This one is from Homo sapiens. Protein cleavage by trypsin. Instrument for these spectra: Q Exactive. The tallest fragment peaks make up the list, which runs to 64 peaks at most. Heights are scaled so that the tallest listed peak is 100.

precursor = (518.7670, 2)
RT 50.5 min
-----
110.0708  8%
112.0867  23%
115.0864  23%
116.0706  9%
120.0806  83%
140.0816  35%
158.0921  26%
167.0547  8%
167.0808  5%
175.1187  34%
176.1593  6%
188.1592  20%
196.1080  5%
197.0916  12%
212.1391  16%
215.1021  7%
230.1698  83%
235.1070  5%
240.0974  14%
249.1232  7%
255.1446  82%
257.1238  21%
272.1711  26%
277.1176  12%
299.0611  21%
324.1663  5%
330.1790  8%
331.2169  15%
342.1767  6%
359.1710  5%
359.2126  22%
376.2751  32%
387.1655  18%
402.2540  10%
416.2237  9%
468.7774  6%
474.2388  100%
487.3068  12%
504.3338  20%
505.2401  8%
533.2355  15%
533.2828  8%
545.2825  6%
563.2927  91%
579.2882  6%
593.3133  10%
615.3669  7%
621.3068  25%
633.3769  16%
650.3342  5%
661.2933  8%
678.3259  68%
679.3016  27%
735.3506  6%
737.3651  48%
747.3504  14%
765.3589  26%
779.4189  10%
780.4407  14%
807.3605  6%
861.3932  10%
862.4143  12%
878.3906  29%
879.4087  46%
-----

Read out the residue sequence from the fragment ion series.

Precursor: m/z 518.7670; charge: 2+; neutral mass: 1035.519 Da.

y ladder from the C-terminus, baseline water + proton = 19.018:
y1 175.1187: +156.1009 = R
y2 272.1711: +97.0524 = P
y4 416.2237: +144.0526 = maybe G + S; order not shown
y5 563.2927: +147.0690 = F
Beyond the last y ion, up to the whole peptide (MH+): 473.23 = maybe D + E, or M(+15.99) + P, after taking off the terminal +229.16; order not shown

For the b series, read from the N-terminus and start from a proton (1.007):
b1 359.2126: +358.2053 = E with the terminal +229.16
b2 474.2388: +115.0262 = D
b3 621.3068: +147.0680 = F
b4 678.3259: +57.0191 = G
b5 765.3589: +87.0330 = S
b6 862.4143: +97.0554 = P
(MH+ - H2O) less the final b ion: 156.10 = R

Matched to (+229.16)-EDFGSPR, 1035.519 Da calc.

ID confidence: 0.99
Fragment matches: 474.2388 = b2; 563.2927 = y5; 120.0806 = immonium F; 230.1698 = whole tag; 255.1446 = y2-NH3; 678.3259 = b4; 737.3651 = a5; 175.1187 = y1; 272.1711 = y2; 765.3589 = b5; 158.0921 = y1-NH3; 621.3068 = b3; 112.0867 = immonium R-NH3; 359.2126 = b1; 331.2169 = a1; 747.3504 = b5-H2O; 862.4143 = b6; 593.3133 = a3; 416.2237 = y4; 661.2933 = y6-NH3; 342.1767 = y3-NH3; 545.2825 = y5-H2O; 650.3342 = a4